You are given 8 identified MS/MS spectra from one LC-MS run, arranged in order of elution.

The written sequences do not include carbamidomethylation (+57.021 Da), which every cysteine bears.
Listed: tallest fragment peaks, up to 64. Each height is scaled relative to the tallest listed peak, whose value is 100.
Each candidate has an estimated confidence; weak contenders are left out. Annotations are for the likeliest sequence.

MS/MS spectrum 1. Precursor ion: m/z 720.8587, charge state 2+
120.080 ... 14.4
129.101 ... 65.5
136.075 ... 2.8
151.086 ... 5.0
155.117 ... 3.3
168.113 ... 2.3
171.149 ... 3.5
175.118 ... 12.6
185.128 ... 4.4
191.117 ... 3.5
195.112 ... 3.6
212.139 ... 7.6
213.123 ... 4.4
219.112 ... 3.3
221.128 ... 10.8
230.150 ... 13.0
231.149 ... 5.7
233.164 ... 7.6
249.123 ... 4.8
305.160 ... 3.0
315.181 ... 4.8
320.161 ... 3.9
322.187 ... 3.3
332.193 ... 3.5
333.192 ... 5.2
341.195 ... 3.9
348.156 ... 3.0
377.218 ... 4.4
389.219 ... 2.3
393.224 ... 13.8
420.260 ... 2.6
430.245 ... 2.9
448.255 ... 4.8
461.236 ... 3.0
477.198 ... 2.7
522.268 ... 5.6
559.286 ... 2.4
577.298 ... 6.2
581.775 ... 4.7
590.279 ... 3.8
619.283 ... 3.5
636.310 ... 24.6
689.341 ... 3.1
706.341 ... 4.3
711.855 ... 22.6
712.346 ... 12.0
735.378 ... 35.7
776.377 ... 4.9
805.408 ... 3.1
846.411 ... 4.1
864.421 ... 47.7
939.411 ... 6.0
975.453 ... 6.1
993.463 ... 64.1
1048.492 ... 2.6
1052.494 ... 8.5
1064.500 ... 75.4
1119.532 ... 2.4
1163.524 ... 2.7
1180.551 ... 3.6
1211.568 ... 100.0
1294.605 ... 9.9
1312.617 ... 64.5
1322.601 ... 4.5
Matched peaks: 175.118 (y1+ +R), 322.187 (y2+ +F), 393.224 (y3+ +A), 522.268 (y4+ +E), 636.310 (y5+ +N), 735.378 (y6+ +V), 864.421 (y7+ +E), 993.463 (y8+ +E), 1064.500 (y9+ +A), 1211.568 (y10+ +F), 1312.617 (y11+ +T), 230.150 (b2+ +KT), 377.218 (b3+ +F), 448.255 (b4+ +A), 577.298 (b5+ +E), 706.341 (b6+ +E), 805.408 (b7+ +V), 1048.492 (b9+ +NE), 1119.532 (b10+ +A), 305.160 (y2-NH3+), 619.283 (y5-NH3+), 846.411 (y7-H2O+), 975.453 (y8-H2O+), 1294.605 (y11-H2O+), 212.139 (b2-H2O+), 213.123 (b2-NH3+), 430.245 (b4-H2O+), 559.286 (b5-H2O+), 420.260 (a4+), 711.855 (prec-H2O++), 712.346 (prec-NH3++), 191.117 (int. FA-CO), 219.112 (int. FA), 221.128 (int. TF-CO), 249.123 (int. TF), 320.161 (int. TFA), 348.156 (int. FAE), 477.198 (int. FAEE), 120.080 (immonium F)
Top candidate: KTFAEEVNEAFR (99%)
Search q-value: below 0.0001
Neutral mass: 1439.703 Da

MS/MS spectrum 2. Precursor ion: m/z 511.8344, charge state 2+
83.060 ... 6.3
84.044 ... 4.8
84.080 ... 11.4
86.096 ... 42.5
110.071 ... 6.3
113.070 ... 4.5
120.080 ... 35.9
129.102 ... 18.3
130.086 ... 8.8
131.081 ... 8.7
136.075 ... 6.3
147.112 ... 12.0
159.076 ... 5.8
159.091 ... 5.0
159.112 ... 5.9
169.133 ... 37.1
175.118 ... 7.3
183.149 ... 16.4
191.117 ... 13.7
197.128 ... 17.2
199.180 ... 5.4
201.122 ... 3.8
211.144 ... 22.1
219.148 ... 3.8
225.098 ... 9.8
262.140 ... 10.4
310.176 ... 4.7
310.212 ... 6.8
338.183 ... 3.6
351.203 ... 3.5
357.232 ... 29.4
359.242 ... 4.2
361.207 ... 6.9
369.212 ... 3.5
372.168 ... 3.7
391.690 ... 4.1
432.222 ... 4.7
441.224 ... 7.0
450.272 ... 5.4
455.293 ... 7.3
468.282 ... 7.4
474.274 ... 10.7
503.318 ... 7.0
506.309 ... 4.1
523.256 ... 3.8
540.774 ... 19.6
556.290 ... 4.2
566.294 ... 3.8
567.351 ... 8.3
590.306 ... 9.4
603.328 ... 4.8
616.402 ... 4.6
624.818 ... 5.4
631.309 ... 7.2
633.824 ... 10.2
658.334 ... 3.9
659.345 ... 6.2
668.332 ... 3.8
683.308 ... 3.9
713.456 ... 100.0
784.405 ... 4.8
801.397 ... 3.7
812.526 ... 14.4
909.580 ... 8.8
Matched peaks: 147.112 (y1+ +K), 503.318 (y5+), 616.402 (y6+ +L), 713.456 (y7+ +P), 357.232 (y7++), 812.526 (y8+ +V), 909.580 (y9+ +P), 455.293 (y9++), 211.144 (b2+ +IP), 310.212 (b3+ +V), 129.102 (y1-H2O+), 130.086 (y1-NH3+), 183.149 (a2+), 131.081 (int. GT-CO), 159.076 (int. GT), 169.133 (int. PV-CO), 197.128 (int. PV), 201.122 (int. TV), 369.212 (int. PLGT), 468.282 (int. PLGTV), 567.351 (int. PLGTVV), 84.080 (immonium K-NH3), 86.096 (immonium L/I)
Top candidate: IPVPLGTVVK (99%)
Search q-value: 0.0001
Taxon: Pisum sativum
Neutral mass: 1021.654 Da

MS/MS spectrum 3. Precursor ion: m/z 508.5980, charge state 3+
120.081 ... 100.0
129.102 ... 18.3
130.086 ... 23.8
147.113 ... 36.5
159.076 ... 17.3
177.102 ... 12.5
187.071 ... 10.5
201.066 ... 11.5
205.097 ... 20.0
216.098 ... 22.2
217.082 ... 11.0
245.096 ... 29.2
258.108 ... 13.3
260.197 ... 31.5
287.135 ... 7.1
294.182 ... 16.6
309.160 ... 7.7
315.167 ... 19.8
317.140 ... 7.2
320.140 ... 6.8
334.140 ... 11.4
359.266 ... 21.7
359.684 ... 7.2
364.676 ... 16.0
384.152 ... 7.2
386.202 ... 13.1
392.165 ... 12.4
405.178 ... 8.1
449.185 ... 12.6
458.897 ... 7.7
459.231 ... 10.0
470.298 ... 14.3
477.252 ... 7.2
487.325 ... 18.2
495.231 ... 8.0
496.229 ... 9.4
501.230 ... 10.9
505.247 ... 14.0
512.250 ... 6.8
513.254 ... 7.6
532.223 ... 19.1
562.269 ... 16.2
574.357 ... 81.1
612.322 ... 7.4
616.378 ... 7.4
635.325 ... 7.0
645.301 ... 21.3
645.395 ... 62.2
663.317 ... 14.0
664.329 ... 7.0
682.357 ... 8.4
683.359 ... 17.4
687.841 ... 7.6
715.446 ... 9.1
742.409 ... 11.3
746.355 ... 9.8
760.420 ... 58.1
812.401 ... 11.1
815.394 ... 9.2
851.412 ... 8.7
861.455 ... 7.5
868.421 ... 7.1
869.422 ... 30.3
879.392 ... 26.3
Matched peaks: 147.113 (y1+ +K), 260.197 (y2+ +L), 359.266 (y3+ +V), 487.325 (y4+ +Q), 574.357 (y5+ +S), 645.395 (y6+ +A), 760.420 (y7+ +D), 505.247 (b4+), 562.269 (b5+ +G), 663.317 (b6+ +T), 879.392 (b8+ +TD), 129.102 (y1-H2O+), 130.086 (y1-NH3+), 470.298 (y4-NH3+), 742.409 (y7-H2O+), 294.182 (b3-CH4SO+), 645.301 (b6-H2O+), 746.355 (b7-H2O+), 815.394 (b8-CH4SO+), 477.252 (a4+), 635.325 (a6+), 159.076 (int. GT), 177.102 (int. FG-CO), 187.071 (int. DA), 205.097 (int. FG), 216.098 (int. SQ), 217.082 (int. TD), 245.096 (int. PM(ox)), 287.135 (int. ASQ), 315.167 (int. SQV), 386.202 (int. ASQV), 392.165 (int. PM(ox)F), 449.185 (int. PM(ox)FG), 120.081 (immonium F)
Top candidate: LPM(ox)FGTTDASQVLK (98%)
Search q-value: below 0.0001
Neutral mass: 1522.772 Da

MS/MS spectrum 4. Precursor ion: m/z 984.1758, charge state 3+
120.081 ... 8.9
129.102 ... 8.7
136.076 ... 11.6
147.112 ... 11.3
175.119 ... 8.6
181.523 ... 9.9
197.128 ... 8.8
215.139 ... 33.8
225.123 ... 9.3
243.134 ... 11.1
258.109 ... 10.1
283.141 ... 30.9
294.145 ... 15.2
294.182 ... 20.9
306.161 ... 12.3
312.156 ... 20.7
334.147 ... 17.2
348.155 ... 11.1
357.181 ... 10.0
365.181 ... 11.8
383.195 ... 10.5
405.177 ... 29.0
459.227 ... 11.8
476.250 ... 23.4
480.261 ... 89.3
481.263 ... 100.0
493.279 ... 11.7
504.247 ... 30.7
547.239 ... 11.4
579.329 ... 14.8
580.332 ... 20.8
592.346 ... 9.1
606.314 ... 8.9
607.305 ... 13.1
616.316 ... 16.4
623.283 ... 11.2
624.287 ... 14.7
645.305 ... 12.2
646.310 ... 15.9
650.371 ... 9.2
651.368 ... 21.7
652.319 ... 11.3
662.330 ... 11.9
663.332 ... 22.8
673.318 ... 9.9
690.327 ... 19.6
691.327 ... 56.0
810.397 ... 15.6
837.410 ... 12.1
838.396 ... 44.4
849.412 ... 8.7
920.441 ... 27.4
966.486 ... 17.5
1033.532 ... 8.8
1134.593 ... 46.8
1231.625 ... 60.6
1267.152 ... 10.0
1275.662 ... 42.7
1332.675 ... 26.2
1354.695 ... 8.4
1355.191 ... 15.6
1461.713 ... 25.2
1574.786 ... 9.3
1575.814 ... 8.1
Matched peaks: 175.119 (y1+ +R), 606.314 (y5+), 849.412 (y7+ +NE), 920.441 (y8+ +A), 1033.532 (y9+ +I), 1231.625 (y11+ +PT), 616.316 (y11++), 1332.675 (y12+ +T), 1461.713 (y13+ +E), 1574.786 (y14+ +I), 1275.662 (y23++), 1354.695 (y25++ +SA), 243.134 (b2+ +EL), 607.305 (y11-H2O++), 1267.152 (y23-NH3++), 225.123 (b2-H2O+), 312.156 (b3-H2O+), 383.195 (b4-H2O+), 215.139 (a2+), 283.141 (int. PAN), 493.279 (int. PANPI), 592.346 (int. PANPIV), 1355.191 (y25++ M+1)
Top candidate: ELSAPANPIVQQQIETPTIANESESKR (90%)
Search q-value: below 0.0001
Taxon: Pisum sativum
Neutral mass: 2949.506 Da

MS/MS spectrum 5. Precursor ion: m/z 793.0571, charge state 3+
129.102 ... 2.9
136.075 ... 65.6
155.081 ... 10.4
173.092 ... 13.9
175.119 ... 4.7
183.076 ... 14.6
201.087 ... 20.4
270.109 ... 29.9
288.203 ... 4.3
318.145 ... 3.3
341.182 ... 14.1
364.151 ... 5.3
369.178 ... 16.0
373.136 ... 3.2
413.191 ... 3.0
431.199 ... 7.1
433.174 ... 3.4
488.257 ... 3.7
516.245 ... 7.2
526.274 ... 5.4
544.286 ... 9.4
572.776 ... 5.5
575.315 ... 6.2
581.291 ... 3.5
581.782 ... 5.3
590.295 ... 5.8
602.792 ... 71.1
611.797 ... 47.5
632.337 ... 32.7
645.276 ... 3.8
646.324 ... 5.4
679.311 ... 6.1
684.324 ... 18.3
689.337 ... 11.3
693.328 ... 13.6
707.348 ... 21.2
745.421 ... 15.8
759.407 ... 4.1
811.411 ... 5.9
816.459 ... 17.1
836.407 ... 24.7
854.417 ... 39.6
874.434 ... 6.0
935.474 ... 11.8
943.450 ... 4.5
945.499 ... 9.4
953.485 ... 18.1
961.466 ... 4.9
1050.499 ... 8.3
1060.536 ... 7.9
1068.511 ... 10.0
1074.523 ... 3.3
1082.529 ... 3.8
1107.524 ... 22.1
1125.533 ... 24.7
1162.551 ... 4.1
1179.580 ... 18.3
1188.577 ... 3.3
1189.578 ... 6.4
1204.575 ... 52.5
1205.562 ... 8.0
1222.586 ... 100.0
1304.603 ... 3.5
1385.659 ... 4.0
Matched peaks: 175.119 (y1+ +R), 288.203 (y2+ +L), 575.315 (y5+ +SAE), 632.337 (y6+ +G), 745.421 (y7+ +I), 816.459 (y8+ +A), 945.499 (y9+ +E), 1188.577 (y11+ +DQ), 646.324 (b6+), 759.407 (b7+ +L), 874.434 (b8+ +D), 961.466 (b9+ +S), 1060.536 (b10+ +V), 1189.578 (b11+ +E), 1304.603 (b12+ +D), 943.450 (b9-H2O+)
Top candidate: KAM(ox)EGLLDSVEDQEAIGSAELR (90%)
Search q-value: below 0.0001
Taxon: Pisum sativum
Neutral mass: 2376.149 Da

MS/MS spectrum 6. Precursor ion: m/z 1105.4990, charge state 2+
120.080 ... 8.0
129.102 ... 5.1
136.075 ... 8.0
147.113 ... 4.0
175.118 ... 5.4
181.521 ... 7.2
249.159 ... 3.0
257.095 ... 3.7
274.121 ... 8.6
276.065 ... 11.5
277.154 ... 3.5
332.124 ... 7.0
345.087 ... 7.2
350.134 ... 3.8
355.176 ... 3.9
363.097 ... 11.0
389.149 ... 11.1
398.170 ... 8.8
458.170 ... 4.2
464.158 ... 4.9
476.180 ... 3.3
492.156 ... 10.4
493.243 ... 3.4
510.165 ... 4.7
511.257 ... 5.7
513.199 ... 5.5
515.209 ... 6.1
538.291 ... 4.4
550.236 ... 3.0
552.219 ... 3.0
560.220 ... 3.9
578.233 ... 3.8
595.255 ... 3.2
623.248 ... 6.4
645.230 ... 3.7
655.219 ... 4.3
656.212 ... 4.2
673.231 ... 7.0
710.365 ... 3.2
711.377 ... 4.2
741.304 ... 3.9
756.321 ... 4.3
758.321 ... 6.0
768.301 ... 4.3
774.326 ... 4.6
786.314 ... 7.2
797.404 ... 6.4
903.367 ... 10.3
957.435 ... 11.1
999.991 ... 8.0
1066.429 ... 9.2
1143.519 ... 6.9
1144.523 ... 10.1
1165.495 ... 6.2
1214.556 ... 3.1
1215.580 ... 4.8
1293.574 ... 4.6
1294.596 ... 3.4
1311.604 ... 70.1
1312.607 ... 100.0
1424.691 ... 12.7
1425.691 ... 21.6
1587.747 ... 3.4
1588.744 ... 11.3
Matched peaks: 147.113 (y1+ +K), 538.291 (y4+ +EYV), 710.365 (y6+ +TA), 797.404 (y7+ +S), 957.435 (y8+ +C), 1143.519 (y9+ +W), 1214.556 (y10+ +A), 1311.604 (y11+ +P), 1424.691 (y12+ +L), 1587.747 (y13+ +Y), 274.121 (b2+ +IC), 389.149 (b3+ +D), 476.180 (b4+ +S), 623.248 (b5+ +F), 786.314 (b6+ +Y), 129.102 (y1-H2O+), 1293.574 (y11-H2O+), 1294.596 (y11-NH3+), 458.170 (b4-H2O+), 768.301 (b6-H2O+), 595.255 (a5+), 758.321 (a6+), 332.124 (int. DSF-H2O), 345.087 (int. CDS-H2O), 350.134 (int. DSF), 355.176 (int. PAW), 363.097 (int. CDS), 398.170 (int. SFY), 510.165 (int. CDSF), 511.257 (int. SFYL), 513.199 (int. DSFY), 515.209 (int. PAWC), 120.080 (immonium F), 136.075 (immonium Y), 1312.607 (y11+ M+1), 1425.691 (y12+ M+1)
Top candidate: ICDSFYLPAWCSTAEYVK (99%)
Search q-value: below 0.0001
Taxon: Pisum sativum
Neutral mass: 2208.983 Da

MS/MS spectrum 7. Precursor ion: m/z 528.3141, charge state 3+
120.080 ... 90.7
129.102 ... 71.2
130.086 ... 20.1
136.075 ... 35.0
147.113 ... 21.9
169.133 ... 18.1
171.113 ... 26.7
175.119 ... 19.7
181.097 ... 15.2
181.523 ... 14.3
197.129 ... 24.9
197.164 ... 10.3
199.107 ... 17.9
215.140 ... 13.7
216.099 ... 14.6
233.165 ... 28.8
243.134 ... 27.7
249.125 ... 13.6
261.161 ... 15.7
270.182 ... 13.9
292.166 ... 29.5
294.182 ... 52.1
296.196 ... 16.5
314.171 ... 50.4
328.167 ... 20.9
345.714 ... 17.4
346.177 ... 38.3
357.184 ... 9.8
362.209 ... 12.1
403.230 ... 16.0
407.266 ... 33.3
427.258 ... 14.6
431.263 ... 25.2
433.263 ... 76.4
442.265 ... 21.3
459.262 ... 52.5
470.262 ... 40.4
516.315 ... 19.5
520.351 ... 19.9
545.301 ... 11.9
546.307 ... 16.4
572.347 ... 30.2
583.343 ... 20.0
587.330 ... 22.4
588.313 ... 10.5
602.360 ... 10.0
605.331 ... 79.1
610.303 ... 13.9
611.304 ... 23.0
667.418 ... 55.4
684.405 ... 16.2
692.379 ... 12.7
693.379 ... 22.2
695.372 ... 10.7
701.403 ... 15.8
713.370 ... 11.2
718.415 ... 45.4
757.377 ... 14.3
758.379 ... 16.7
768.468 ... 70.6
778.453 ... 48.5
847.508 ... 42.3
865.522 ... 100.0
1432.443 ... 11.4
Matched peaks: 147.113 (y1+ +K), 294.182 (y2+ +F), 407.266 (y3+ +I), 520.351 (y4+ +I), 667.418 (y5+ +F), 768.468 (y6+ +T), 865.522 (y7+ +P), 433.263 (y7++), 431.263 (y11+++), 292.166 (b2+ +YK), 605.331 (b5+ +IEA), 718.415 (b6+ +L), 129.102 (y1-H2O+), 130.086 (y1-NH3+), 847.508 (y7-H2O+), 516.315 (y9-H2O++), 171.113 (int. PT-CO), 181.097 (int. PT-H2O), 199.107 (int. PT), 215.140 (int. IE-CO), 233.165 (int. FI-CO), 243.134 (int. IE), 249.125 (int. TF), 261.161 (int. FI), 314.171 (int. IEA), 328.167 (int. PTF-H2O), 346.177 (int. PTF), 362.209 (int. TFI), 427.258 (int. IEAL), 442.265 (int. KIEA), 459.262 (int. LPTF), 572.347 (int. PTFII), 120.080 (immonium F), 136.075 (immonium Y)
Top candidate: YKIEALPTFIIFK (99%)
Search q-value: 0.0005
Taxon: Pisum sativum
Neutral mass: 1581.920 Da

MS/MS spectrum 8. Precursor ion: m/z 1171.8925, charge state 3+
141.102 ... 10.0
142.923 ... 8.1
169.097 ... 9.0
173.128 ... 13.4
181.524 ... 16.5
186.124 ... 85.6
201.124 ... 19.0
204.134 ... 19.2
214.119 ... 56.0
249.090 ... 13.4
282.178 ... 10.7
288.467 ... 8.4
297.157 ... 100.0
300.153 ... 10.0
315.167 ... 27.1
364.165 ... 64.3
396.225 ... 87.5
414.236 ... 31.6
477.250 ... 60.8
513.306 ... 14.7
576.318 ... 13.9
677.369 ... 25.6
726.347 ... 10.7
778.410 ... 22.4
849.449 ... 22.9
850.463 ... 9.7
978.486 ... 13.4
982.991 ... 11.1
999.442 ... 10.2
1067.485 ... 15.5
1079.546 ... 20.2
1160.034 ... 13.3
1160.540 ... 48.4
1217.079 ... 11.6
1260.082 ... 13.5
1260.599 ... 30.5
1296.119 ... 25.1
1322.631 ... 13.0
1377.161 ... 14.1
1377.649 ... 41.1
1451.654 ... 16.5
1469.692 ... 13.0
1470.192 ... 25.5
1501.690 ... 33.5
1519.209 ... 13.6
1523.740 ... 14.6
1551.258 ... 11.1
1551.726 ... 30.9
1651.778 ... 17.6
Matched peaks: 204.134 (y2+ +GK), 364.165 (y3+ +C), 477.250 (y4+ +I), 576.318 (y5+ +V), 677.369 (y6+ +T), 778.410 (y7+ +T), 849.449 (y8+ +A), 978.486 (y9+ +E), 1079.546 (y10+ +T), 1322.631 (y12+ +NE), 1160.034 (y21++), 1260.082 (y23++ +SL), 1377.161 (y25++ +YA), 214.119 (b2+ +NV), 315.167 (b3+ +T), 414.236 (b4+ +V), 513.306 (b5+ +V), 1469.692 (b27++), 1519.209 (b28++ +V), 297.157 (b3-H2O+), 396.225 (b4-H2O+), 186.124 (a2+), 173.128 (int. VT-CO), 201.124 (int. VT), 249.090 (int. TM(ox)), 1470.192 (b27++ M+1)
Top candidate: NVTVVTM(ox)YASLGEEALCHSLNETEATTVICGK (99%)
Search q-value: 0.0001
Taxon: Pisum sativum
Neutral mass: 3512.656 Da

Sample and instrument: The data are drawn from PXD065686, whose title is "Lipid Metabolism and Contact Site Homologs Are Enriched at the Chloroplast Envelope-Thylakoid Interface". The origin of the sample is Lathyrus oleraceus. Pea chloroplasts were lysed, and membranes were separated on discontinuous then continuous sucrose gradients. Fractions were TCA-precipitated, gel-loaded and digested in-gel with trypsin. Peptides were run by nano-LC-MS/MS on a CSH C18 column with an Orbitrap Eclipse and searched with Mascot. enzyme=trypsin. Data were collected on Orbitrap Eclipse.